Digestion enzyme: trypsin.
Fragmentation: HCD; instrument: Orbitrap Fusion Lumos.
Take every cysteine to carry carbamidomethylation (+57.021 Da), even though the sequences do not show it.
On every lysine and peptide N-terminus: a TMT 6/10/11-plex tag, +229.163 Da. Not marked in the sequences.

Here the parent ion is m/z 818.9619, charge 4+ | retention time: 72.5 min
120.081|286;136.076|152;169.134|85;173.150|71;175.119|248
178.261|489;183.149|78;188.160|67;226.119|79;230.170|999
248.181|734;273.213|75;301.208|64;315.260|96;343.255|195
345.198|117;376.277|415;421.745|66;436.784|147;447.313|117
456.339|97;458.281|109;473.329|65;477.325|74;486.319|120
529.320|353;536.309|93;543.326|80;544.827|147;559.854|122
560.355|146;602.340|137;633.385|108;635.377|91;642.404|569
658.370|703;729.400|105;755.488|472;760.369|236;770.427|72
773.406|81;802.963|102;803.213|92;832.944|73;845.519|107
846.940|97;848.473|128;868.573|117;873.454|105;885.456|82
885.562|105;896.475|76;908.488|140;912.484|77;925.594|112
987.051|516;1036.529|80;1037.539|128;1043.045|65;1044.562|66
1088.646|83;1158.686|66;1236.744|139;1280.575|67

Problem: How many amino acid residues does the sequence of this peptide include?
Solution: Peptide length = 24 residues.

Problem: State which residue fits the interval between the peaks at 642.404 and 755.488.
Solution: Subtraction gives 113.084, which matches the residue mass of leucine or isoleucine (L/I) (113.084).

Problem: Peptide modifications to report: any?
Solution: Yes. To be listed: oxidation on M8.

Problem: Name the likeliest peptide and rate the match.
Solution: DLAILLGM(ox)LDPAEKDDKGMPVTAR
Est. probability: 0.99

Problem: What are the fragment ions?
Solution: 175.119 y1+, 543.326 y5+, 1088.646 y8+, 544.827 y8++, 602.340 y9++, 987.051 y14++, 658.370 y14+++, 1044.562 y15++, 345.198 b1+, 458.281 b2+, 529.320 b3+, 642.404 b4+, 755.488 b5+, 868.573 b6+, 925.594 b7+, 536.309 y8-NH3++, 1236.744 b10-CH4SO+, 802.963 precursor-CH4SO++++, 770.427 int PAEKD, 885.456 int PAEKDD, 230.170 tag ion, 803.213 precursor-CH4SO++++ isotope

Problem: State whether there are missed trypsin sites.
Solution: Number missed: 2, directly after K14 and K17.

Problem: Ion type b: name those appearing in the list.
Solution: b1, b2, b3, b4, b5, b6 and b7.

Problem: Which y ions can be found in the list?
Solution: y1, y5, y8, y9, y14 and y15.

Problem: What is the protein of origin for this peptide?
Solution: Peroxiredoxin-6 (H671_5g14835, A0A061HYZ1), residues 116 to 139 (shared; other genes: 1).